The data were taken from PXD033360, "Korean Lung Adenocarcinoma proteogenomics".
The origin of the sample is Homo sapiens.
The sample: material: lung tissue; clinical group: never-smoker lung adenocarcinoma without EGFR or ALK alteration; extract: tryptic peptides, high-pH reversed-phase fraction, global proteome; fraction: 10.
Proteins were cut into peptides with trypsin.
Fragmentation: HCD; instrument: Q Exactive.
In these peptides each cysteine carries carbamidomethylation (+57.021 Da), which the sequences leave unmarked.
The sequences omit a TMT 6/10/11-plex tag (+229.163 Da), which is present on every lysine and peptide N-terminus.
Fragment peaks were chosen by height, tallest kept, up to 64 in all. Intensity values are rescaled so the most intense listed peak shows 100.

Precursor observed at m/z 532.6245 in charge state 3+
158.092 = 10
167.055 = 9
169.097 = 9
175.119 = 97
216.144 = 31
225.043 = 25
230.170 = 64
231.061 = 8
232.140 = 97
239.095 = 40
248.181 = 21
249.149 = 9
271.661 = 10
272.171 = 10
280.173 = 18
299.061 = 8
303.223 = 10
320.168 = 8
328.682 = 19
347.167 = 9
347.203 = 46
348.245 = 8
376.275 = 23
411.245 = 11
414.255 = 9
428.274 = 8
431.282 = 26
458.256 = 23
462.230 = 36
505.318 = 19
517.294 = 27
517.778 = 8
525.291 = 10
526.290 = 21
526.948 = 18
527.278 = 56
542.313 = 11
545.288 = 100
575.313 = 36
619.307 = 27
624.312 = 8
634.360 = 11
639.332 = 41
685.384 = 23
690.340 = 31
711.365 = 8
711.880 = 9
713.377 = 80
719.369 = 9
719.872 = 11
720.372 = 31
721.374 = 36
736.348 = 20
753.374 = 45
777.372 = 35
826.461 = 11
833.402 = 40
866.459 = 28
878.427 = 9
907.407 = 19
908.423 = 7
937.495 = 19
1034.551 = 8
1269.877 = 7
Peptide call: NGGSPALNNNPRR
Confidence: confident, 99%
Formula: C62[13C]4H111N24[15N]O21; Precursor mass error: +1.6 ppm; Explained intensity: 49%; Species: Homo sapiens; Neutral mass: 1594.852 Da
Matched peaks: [(175.12, "y1"), (428.27, "y3"), (542.31, "y4"), (271.66, "y4^2+"), (328.68, "y5^2+"), (526.29, "y9^2+"), (458.26, "b3"), (545.29, "b4"), (713.38, "b6"), (826.46, "b7"), (158.09, "y1-NH3"), (411.25, "y3-NH3"), (525.29, "y4-NH3"), (639.33, "y5-NH3"), (320.17, "y5-NH3^2+"), (753.37, "y6-NH3"), (866.46, "y7-NH3"), (937.50, "y8-NH3"), (1034.55, "y9-NH3"), (517.78, "y9-NH3^2+"), (527.28, "b4-H2O"), (517.29, "a4"), (685.38, "a6"), (526.95, "p-NH3^3+"), (169.10, "internal-PA"), (624.31, "internal-PALNNN"), (230.17, "intact tag")]